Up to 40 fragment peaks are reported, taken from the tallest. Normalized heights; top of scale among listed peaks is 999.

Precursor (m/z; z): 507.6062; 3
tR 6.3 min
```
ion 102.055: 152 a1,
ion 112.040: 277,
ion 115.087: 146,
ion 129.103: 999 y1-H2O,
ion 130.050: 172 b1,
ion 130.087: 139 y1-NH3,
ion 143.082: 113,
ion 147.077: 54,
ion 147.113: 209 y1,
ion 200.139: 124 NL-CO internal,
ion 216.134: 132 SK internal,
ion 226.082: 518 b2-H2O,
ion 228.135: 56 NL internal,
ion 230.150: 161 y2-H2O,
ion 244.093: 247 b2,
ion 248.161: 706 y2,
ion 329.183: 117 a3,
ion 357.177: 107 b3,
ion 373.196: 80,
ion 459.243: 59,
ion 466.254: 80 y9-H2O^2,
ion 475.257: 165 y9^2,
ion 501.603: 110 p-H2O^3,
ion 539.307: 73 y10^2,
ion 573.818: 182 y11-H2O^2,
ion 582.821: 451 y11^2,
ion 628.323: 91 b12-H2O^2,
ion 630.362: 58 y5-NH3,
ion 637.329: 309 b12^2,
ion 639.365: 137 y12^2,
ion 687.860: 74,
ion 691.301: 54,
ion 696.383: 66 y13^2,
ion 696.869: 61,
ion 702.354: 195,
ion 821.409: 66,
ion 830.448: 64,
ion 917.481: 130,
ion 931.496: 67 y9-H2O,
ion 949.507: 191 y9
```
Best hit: (ac)-SNLSKGTGSRKDTK
Probability: 99%
Mods: acetylation on the N-terminus | Bonds covered: 7 of 13 | Precursor neutral mass: 1519.797 Da | Order not fixed by the main ion series: G6-D12

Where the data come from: The biological source of the sample is Homo sapiens. Experimental condition: material: ejaculated spermatozoa. Proteolysis was carried out with trypsin. Peptide fragmentation: HCD.